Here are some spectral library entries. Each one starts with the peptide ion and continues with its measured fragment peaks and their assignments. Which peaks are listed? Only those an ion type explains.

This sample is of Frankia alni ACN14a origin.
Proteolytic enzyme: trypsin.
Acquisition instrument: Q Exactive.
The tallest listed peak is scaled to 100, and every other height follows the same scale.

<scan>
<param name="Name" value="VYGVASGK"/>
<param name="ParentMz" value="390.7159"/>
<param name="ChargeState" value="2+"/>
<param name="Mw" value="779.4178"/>
<mz>72.08 129.10 136.08 143.12 147.11 157.10 171.11 186.12 204.13 221.09 228.13 235.14 263.14 273.16 291.17 320.16 344.19 362.20 461.28 500.28 518.29 681.36</mz>
<intensity>91 13 100 29 6 5 15 4 18 4 5 66 7 4 28 8 5 26 5 4 64 11</intensity>
<label>"imm V" "y_1-H2O" "imm Y" "internal-VA-CO" "y_1" "internal-GV" "internal-VA" "y_2-H2O" "y_2" "internal-YG" "internal-GVA" "a_2" "b_2" "y_3-H2O" "y_3" "b_3" "y_4-H2O" "y_4" "y_5" "y_6-H2O" "y_6" "y_7"</label>
</scan>
How sure: confident